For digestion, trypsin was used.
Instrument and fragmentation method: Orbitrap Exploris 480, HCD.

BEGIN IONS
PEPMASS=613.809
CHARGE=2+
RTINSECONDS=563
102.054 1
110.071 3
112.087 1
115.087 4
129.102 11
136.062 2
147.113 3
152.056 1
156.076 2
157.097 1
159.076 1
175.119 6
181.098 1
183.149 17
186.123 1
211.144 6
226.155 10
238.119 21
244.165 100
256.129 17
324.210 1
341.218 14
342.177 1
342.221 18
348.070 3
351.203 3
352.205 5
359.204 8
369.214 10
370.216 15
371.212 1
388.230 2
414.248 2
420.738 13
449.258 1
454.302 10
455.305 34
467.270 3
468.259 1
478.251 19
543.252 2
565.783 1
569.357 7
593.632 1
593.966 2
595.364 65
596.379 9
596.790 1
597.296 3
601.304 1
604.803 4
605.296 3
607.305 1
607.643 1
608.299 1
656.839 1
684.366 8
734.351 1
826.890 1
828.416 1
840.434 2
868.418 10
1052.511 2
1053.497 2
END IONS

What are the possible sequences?
1) GVDDRPVEPSR - very strong

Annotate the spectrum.
478.251 -> y8++, 420.738 -> y7++, 129.102 -> a2, 868.418 -> b8, 684.366 -> y6, 359.204 -> y3, 175.119 -> y1, 604.803 -> p-H2O++, 605.296 -> p-NH3++, 543.252 -> b5, 1053.497 -> y9-NH3, 342.177 -> y3-NH3, 112.087 -> R-NH3 immonium, 157.097 -> b2, 102.054 -> E immonium

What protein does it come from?
DNA polymerase IV (dinB, B2UKN1), residues 229 to 239.

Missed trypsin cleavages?
None were missed.

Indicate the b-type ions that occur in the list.
b2, b5 and b8.